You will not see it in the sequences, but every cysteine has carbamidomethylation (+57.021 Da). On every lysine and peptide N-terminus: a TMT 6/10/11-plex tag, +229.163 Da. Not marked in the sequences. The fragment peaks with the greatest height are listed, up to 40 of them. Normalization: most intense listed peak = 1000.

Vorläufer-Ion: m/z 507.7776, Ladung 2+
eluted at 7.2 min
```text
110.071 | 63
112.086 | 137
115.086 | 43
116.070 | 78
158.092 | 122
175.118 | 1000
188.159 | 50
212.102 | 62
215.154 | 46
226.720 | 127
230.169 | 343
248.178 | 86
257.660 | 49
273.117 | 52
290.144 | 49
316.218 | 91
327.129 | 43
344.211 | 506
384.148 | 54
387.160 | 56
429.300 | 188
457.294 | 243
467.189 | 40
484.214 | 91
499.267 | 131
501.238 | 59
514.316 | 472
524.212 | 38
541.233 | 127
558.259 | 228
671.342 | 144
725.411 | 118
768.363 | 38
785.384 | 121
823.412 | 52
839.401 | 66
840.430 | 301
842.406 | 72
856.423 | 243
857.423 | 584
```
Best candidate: NIGPNDR
Conf.: 0.99
Formula: C39[13C]4H72N13[15N]O14
Monoisotopic mass: 1013.5457 Da
Precursor mass error: -5.0 ppm
Share of listed intensity explained: 73%
Neutral mass: 1013.541 Da
Order not shown by the fragments: P4-N5
Fragment ions:
y1 175.118
y2 290.144
y4 501.238
y5 558.259
y6 671.342
b1 344.211
b2 457.294
b3 514.316
b5 725.411
b6 840.430
y1-NH3 158.092
y2-NH3 273.117
y3-NH3 387.160
y4-NH3 484.214
y5-NH3 541.233
b6-NH3 823.412
a1 316.218
a2 429.300
prec-NH3++ 499.267
internal-PN 212.102
internal-PND 327.129
internal-GPND 384.148
imm R-NH3 112.086
whole tag 230.169

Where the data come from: The biological material was derived from Arabidopsis thaliana. Whole 9-day-old seedlings treated 12 h with 5 µg/mL tunicamycin or untreated; urea lysis, TCA precipitation, trypsin digestion, TMT labelling, high-pH reverse-phase fractionation, nanoLC-MS/MS on Q Exactive Plus. Sample details: material: whole seedlings. Proteins were subjected to digestion with trypsin. Ions fragmented via HCD.